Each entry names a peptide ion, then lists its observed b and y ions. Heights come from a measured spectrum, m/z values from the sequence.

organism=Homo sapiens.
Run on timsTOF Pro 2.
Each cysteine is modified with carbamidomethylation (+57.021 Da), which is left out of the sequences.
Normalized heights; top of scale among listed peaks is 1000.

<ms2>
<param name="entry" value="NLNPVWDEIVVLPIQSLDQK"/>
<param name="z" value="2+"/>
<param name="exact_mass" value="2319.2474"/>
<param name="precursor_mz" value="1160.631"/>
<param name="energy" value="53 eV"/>
<mz_array>538.298 590.314 718.373 724.378 831.457 928.510 968.447 1041.594 1081.531 1140.662 1180.600 1239.731 1279.668 1392.752</mz_array>
<intensity_array>365 220 1000 489 532 473 393 446 306 301 339 419 323 167</intensity_array>
<label>"b5" "y5" "y6" "b6" "y7" "y8" "b8" "y9" "b9" "y10" "b10" "y11" "b11" "b12"</label>
</ms2>

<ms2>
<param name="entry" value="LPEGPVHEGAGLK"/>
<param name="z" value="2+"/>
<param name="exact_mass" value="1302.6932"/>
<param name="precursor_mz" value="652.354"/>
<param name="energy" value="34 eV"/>
<mz_array>574.320 593.329 711.378 907.500 964.521 1044.511</mz_array>
<intensity_array>568 438 1000 466 665 411</intensity_array>
<label>"y6" "b6" "y7" "y9" "y10" "b11"</label>
</ms2>

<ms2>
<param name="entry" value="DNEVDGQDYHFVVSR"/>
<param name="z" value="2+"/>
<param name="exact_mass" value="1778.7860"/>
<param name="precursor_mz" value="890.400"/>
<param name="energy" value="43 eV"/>
<mz_array>458.188 460.288 607.356 744.415 873.322 907.478 1022.505 1207.585 1320.513 1322.612</mz_array>
<intensity_array>310 1000 385 310 203 212 394 350 261 239</intensity_array>
<label>"b4" "y4" "y5" "y6" "b8" "y7" "y8" "y10" "b11" "y11"</label>
</ms2>

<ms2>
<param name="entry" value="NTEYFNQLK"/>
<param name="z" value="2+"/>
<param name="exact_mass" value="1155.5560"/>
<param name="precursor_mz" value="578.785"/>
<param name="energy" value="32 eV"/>
<mz_array>502.298 508.204 649.367 812.430 897.374 941.473 1042.520</mz_array>
<intensity_array>885 613 414 1000 419 435 157</intensity_array>
<label>"y4" "b4" "y5" "y6" "b7" "y7" "y8"</label>
</ms2>

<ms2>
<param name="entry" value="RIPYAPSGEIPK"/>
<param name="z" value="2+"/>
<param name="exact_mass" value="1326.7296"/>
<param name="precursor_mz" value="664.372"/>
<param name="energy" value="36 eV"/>
<mz_array>244.166 357.250 486.292 530.309 601.346 727.398 785.430 798.436 842.452 961.499 971.495 1058.552 1084.579 1171.636</mz_array>
<intensity_array>235 387 512 372 747 232 189 165 515 73 814 390 1000 122</intensity_array>
<label>"y2" "y3" "y4" "b4" "b5" "y7" "b7" "y8" "b8" "y9" "b9" "y10" "b10" "y11"</label>
</ms2>

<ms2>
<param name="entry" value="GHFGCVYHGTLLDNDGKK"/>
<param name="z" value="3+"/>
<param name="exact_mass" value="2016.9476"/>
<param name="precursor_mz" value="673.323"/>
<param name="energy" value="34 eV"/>
<mz_array>195.088 332.229 342.156 447.256 479.703 508.214 558.738 561.299 599.315 658.277 676.326 789.410 810.396 821.340 838.907 902.494 912.441 1003.542 1060.563</mz_array>
<intensity_array>453 336 814 396 302 707 474 52 1000 271 233 246 284 578 845 323 345 306 371</intensity_array>
<label>"b2" "y3" "b3" "y4" "b8²⁺" "b9²⁺" "b10²⁺" "y5" "y11²⁺" "b6" "y6" "y7" "y14²⁺" "b7" "y15²⁺" "y8" "y16²⁺" "y9" "y10"</label>
</ms2>

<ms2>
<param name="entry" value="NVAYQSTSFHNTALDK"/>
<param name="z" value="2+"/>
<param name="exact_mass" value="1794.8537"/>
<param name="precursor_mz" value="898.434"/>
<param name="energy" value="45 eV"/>
<mz_array>285.156 446.261 448.219 661.352 663.310 764.357 798.410 945.479 1032.511 1133.559 1220.591 1421.644</mz_array>
<intensity_array>1000 943 870 163 715 504 561 959 699 415 211 675</intensity_array>
<label>"b3" "y4" "b4" "y6" "b6" "b7" "y7" "y8" "y9" "y10" "y11" "b13"</label>
</ms2>

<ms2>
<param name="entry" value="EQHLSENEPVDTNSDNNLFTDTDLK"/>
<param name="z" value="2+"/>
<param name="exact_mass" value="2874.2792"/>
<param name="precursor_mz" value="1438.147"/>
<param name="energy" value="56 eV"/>
<mz_array>375.224 395.167 476.271 508.251 724.326 1278.560</mz_array>
<intensity_array>526 785 615 852 1000 363</intensity_array>
<label>"y3" "b3" "y4" "b4" "b6" "b11"</label>
</ms2>

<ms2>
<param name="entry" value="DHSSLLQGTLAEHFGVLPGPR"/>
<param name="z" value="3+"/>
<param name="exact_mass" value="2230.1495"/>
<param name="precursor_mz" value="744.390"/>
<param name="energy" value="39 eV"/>
<mz_array>253.093 270.169 329.193 340.125 391.196 419.706 426.246 427.157 470.230 490.277 539.330 540.241 590.317 638.398 646.859 653.325 695.341 695.420 725.894 768.876 781.384 789.923 797.386 838.405 842.488 846.465 846.921 903.007 939.453 946.523 979.547 980.500 990.039 1052.537 1108.590 1123.574 1179.627 1252.617 1292.711 1578.839</mz_array>
<intensity_array>728 354 502 246 892 672 385 636 662 769 667 174 605 533 887 882 333 923 400 697 605 390 590 472 508 1000 990 651 292 482 410 513 492 621 395 446 333 374 138 185</intensity_array>
<label>"b2" "y5²⁺" "y3" "b3" "b7²⁺" "b8²⁺" "y4" "b4" "b9²⁺" "y9²⁺" "y5" "b5" "y11²⁺" "y6" "y12²⁺" "b6" "b13²⁺" "y7" "y14²⁺" "b14²⁺" "b7" "y15²⁺" "b15²⁺" "b8" "y8" "y16²⁺" "b16²⁺" "y17²⁺" "b9" "y18²⁺" "y9" "b19²⁺" "y19²⁺" "b10" "y10" "b11" "y11" "b12" "y12" "y15"</label>
</ms2>